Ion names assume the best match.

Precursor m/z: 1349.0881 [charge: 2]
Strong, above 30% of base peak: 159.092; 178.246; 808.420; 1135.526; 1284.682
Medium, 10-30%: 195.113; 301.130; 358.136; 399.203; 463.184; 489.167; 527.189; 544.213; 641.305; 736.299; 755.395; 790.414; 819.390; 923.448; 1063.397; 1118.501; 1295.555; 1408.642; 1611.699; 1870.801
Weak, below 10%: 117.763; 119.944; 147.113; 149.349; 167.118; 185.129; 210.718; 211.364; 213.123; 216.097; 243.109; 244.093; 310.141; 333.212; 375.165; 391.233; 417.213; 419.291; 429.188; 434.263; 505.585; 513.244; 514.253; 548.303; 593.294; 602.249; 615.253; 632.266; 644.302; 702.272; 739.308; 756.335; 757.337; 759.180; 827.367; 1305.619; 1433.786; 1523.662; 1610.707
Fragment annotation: y1 = 147.113 | y3 = 333.212 | y4 = 434.263 | y5 = 548.303 | y7 = 808.420 | y8 = 923.448 | y10 = 1135.526 | y11 = 1295.555 | y12 = 1408.642 | y13 = 1523.662 | y14 = 1610.707 | y16 = 1870.801 | b2 = 213.123 | b3 = 399.203 | b4 = 513.244 | b5 = 641.305 | b6 = 756.335 | b7 = 827.367 | y7-H2O = 790.414 | y10-NH3 = 1118.501 | b2-H2O = 195.113 | b6-NH3 = 739.308 | a2 = 185.129 | NT internal = 216.097 | NQ internal = 243.109 | QD internal = 244.093 | WN internal = 301.130 | NQD internal = 358.136 | PYN internal = 375.165 | WNQ internal = 429.188 | PYSD internal = 463.184 | WNQD internal = 544.213 | PDDPYN internal = 702.272 | PYSDLC(cam) internal = 736.299 | Imm-W = 159.092 | y14 iso1 = 1611.699
Proposed sequence: (ac)-AVWNQDAPYSDLC(cam)PDDPYNTSVK
Conf.: high, 85%
Lower-ranked matches: another sequence or form [very low, 15%]
Mods: acetylation on the N-terminus and carbamidomethylation on C13
Formula: C118H169N29O42S
Calculated mass: 2696.1701 Da
Mass error: -3.1 ppm
Bond coverage: 17 of 22
Neutral mass: 2696.162 Da
Residues the ladder does not order: A1-V2, P8-Y9, P14-D15, P17-Y18, S21-V22

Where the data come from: The sample was taken from Prevotella intermedia ATCC 25611 = DSM 20706. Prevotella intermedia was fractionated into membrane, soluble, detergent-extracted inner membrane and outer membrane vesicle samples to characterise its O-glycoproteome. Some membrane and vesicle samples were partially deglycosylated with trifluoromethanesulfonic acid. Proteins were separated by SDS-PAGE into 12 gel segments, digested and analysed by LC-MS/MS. Experimental condition: strain: ATCC 25611. The protease used was trypsin. MS used: Orbitrap Fusion Lumos.